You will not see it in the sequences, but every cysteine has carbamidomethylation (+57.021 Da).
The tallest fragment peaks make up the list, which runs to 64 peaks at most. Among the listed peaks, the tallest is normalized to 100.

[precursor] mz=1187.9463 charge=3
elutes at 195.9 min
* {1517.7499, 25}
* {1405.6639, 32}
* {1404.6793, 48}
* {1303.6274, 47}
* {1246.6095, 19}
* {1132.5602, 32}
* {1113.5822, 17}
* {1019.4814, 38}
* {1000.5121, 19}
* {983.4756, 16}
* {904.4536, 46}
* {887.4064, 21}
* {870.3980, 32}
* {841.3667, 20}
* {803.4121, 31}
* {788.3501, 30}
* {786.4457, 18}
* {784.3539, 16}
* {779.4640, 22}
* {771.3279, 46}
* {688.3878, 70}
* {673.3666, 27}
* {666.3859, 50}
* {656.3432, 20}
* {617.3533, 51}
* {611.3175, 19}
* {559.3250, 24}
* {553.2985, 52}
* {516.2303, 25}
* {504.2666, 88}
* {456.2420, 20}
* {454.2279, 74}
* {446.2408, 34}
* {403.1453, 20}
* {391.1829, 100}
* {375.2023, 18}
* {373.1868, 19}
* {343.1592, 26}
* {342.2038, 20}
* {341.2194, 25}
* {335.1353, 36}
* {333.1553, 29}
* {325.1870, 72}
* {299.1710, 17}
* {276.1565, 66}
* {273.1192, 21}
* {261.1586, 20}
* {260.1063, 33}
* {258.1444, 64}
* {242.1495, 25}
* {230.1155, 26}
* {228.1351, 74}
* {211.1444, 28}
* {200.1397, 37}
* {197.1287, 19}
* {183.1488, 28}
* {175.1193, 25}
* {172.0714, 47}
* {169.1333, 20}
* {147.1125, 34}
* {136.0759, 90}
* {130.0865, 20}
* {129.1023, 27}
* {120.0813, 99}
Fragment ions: y1 +K = 147.11, y2 +E = 276.16, y3 +D = 391.18, y4 +L = 504.27, y5 +L = 617.35, y6 +A = 688.39, y7 +D = 803.41, y8 +T = 904.45, y9 +D = 1019.48, y10 +L = 1132.56, y11 +N = 1246.61, y12 +G = 1303.63, y13 +T = 1404.68, y14 +L = 1517.75, b2 +GN = 172.07, b3 +Y = 335.14, b7 = 788.35, b9 +VI = 1000.51, b10 +I = 1113.58, y1-H2O = 129.10, y1-NH3 = 130.09, y2-H2O = 258.14, b7-NH3 = 771.33, b8-NH3 = 870.40, b9-NH3 = 983.48, int(PL-CO) = 183.15, int(LN-CO) = 200.14, int(PL) = 211.14, int(LN) = 228.14, int(QL) = 242.15, int(MQ) = 260.11, int(FL) = 261.16, int(TGN) = 273.12, int(INA) = 299.17, int(PLN) = 325.19, int(NAF) = 333.16, int(IIN) = 341.22, int(EVI) = 342.20, int(NEV) = 343.16, int(LMQ) = 373.19, int(FLN) = 375.20, int(DTDA) = 403.15, int(INAF) = 446.24, int(PLNE) = 454.23, int(LNEV) = 456.24, int(PLNEV) = 553.30, immonium F = 120.08, immonium Y = 136.08
Likeliest peptide: GNYPLNEVIINAFLNLMQLTGNLDTDALLDEK
Assignment confidence: 99%
Modifications: none
Error: +2.8 ppm
Backbone bonds with an ion: 19 of 31
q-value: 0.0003
Protein match: Uncharacterized protein (PMI2757, B4EYS1)
Stretches of unproven order: G1-N2, P4-E7, V8-I9, N11-Q18

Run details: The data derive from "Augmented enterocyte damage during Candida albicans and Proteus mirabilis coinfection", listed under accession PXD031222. Species listed for the study: Candida albicans and Proteus mirabilis HI4320. The sample: strain: HI4320; medium: KBM cell culture medium; treatment: none (unconditioned medium); time: 5 h. Protease: trypsin. Acquisition instrument: Q Exactive HF.